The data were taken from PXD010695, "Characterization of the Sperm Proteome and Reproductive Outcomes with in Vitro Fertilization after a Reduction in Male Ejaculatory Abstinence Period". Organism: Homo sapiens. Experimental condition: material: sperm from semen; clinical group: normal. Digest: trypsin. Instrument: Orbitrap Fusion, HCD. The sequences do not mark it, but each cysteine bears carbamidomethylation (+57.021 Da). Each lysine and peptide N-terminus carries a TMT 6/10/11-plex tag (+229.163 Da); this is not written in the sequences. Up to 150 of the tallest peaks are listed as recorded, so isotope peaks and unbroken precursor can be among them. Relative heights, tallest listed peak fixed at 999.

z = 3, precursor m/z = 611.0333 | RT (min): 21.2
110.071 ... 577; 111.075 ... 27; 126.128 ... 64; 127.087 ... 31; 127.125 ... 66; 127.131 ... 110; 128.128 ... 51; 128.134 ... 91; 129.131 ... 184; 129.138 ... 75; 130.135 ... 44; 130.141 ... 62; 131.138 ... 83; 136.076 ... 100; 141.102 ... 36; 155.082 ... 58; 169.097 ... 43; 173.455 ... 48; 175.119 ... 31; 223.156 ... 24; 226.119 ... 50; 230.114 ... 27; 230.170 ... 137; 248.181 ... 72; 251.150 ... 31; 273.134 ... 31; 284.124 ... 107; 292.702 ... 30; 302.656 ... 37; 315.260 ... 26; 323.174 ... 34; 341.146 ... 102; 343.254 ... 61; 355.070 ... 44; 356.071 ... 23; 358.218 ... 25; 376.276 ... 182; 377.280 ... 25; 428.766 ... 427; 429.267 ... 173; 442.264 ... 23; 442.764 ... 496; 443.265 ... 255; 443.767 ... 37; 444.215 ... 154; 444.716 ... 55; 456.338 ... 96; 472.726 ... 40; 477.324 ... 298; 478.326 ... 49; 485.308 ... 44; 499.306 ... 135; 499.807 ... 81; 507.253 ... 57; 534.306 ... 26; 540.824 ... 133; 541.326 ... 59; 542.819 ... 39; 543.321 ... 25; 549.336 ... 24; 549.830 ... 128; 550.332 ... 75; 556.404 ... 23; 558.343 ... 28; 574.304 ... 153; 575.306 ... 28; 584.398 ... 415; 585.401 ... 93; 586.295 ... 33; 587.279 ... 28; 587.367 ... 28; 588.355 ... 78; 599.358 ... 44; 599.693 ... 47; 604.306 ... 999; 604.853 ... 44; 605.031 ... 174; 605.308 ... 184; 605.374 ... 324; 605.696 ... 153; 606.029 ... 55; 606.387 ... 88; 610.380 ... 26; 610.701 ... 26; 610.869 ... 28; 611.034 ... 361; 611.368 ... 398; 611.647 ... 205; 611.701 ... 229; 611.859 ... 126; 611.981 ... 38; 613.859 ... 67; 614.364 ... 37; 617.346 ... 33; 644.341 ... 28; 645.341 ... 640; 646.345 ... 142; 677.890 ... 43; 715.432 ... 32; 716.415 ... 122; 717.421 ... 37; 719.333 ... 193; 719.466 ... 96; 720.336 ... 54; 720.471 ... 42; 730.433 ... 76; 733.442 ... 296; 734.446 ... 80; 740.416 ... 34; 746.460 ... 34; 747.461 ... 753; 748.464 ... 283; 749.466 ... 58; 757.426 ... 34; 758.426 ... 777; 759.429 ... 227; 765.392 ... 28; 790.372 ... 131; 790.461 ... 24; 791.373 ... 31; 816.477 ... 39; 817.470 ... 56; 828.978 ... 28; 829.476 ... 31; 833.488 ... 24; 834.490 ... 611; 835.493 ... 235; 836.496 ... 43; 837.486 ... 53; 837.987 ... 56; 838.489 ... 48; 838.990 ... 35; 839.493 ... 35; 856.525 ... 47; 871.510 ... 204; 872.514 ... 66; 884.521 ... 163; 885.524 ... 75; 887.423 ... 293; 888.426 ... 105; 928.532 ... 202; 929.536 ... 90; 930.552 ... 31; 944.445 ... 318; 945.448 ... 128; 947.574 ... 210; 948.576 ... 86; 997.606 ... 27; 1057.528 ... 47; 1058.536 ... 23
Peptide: LIQYHLTQQTK
Match probability: 99%
Modified residues: only the fixed ones; Molecular formula: C78[13C]8H141N19[15N]2O22; Calculated mass: 1830.0769 Da; Precursor mass error: +0.6 ppm; Share of listed intensity explained: 53%; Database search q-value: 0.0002; Organism: Homo sapiens; Neutral mass: 1830.078 Da
Matched peaks:
y1: 376.276
y2: 477.324
y4: 733.442
y5: 834.490
y6: 947.574
y7^2: 542.819
b1: 343.254
b2: 456.338
b3: 584.398
b4: 747.461
b5: 884.521
b5^2: 442.764
b6: 997.606
b6^2: 499.306
b7^2: 549.830
b8^2: 613.859
b9^2: 677.890
y3-H2O: 587.367
y3-NH3: 588.355
y4-H2O: 715.432
y4-NH3: 716.415
y4-H2O^2: 358.218
y5-H2O: 816.477
y5-NH3: 817.470
y6-NH3: 930.552
y7-NH3^2: 534.306
b4-NH3: 730.433
b7-H2O^2: 540.824
b8-H2O^2: 604.853
a1: 315.260
a3: 556.404
a4: 719.466
a5: 856.525
p-H2O^3: 605.031
p^3: 611.034
internal-HL-CO: 223.156
internal-TQ: 230.114
internal-HL: 251.150
immonium H: 110.071
immonium Y: 136.076
whole tag: 230.170
tag reporter: 126.128
tag reporter: 127.125
tag reporter: 127.131
tag reporter: 128.128
tag reporter: 128.134
tag reporter: 129.131
tag reporter: 129.138
tag reporter: 130.135
tag reporter: 130.141
tag reporter: 131.138
immonium H M+1: 111.075
y1 M+1: 377.280
b5^2 M+1: 443.265
b5^2 M+2: 443.767
y2 M+1: 478.326
b6^2 M+1: 499.807
b7-H2O^2 M+1: 541.326
y7^2 M+1: 543.321
b7^2 M+1: 550.332
b3 M+1: 585.401
p^3 M+1: 611.368
p^3 M+2: 611.701
b8^2 M+1: 614.364
y4-NH3 M+1: 717.421
a4 M+1: 720.471
y4 M+1: 734.446
b4 M+1: 748.464
b4 M+2: 749.466
y5 M+1: 835.493
y5 M+2: 836.496
b5 M+1: 885.524
y6 M+1: 948.576